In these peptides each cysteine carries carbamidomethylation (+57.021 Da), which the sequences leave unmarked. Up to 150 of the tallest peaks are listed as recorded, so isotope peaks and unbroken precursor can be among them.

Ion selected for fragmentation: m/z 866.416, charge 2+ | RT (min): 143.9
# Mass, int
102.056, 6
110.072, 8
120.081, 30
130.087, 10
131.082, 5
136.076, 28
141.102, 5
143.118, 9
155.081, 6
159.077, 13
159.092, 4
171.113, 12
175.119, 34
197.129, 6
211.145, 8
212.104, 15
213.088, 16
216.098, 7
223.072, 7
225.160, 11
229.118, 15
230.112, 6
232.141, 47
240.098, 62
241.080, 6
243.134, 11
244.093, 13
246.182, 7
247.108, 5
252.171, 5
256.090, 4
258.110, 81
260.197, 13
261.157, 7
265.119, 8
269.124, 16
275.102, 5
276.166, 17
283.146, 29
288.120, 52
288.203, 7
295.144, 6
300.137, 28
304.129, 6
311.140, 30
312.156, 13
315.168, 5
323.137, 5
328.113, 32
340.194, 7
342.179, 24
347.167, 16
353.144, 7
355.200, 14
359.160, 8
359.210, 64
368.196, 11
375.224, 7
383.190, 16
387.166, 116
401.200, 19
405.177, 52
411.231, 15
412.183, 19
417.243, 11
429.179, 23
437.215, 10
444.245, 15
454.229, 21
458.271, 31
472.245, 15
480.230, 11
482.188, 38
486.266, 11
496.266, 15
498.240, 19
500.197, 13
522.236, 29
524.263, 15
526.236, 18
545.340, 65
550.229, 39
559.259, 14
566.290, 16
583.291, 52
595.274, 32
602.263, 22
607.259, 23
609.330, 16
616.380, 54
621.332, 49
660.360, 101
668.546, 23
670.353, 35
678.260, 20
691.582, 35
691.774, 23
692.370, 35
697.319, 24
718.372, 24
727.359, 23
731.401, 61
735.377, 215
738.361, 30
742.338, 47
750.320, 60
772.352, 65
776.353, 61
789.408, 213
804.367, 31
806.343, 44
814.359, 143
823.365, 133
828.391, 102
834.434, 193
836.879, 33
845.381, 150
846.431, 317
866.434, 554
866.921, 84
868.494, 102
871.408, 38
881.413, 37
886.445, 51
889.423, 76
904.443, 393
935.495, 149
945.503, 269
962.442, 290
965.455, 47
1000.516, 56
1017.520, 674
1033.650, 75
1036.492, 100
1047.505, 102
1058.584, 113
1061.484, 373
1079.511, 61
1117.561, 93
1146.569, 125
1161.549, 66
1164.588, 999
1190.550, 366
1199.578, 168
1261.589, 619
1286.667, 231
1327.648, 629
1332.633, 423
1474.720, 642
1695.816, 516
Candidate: EQFYFLDEDRLEK (99%)
Bond coverage: 8 of 12 | Protein: Proteasome subunit alpha type (BN1205_076410, B9PL62) | Taxon: Toxoplasma gondii | Residues the ladder does not order: E1-Q2, R10-K13
Identified fragments: 102.056 = a1; 120.081 = F immonium; 130.087 = y1-NH3; 136.076 = Y immonium; 230.112 = a2; 240.098 = b2-H2O; 241.080 = b2-NH3; 258.110 = b2; 387.166 = b3-H2O; 405.177 = b3; 545.340 = y4; 550.229 = b4-H2O; 660.360 = y5; 789.408 = y6; 828.391 = b6; 904.443 = y7; 1017.520 = y8; 1146.569 = y9-H2O; 1164.588 = y9; 1327.648 = y10; 1474.720 = y11

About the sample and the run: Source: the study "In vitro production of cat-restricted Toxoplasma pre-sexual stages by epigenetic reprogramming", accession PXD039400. Organisms in this study: Homo sapiens and Toxoplasma gondii RH. The study tests whether the transcription factors AP2XII-1 and AP2XI-2 repress merozoite genes in Toxoplasma tachyzoites. Human fibroblasts were infected with an RH strain in which both factors carry auxin-inducible degrons. The cells were treated with indole-3-acetic acid for 24, 32 or 48 h or mock-treated, and whole-proteome changes were measured in three biological replicates per condition. Sample conditions: strain: RH AP2XII-1 mAID / AP2XI-2 mAID; material: infected human foreskin fibroblast cells; genotype: AP2XII-1 and AP2XI-2 conditional double knockdown (auxin-inducible degron); treatment: indole-3-acetic acid (AP2 depletion); time: 48 h; medium: DMEM with 10% fetal bovine serum. The protein sample was treated with trypsin for digestion. Measured on Q Exactive HF.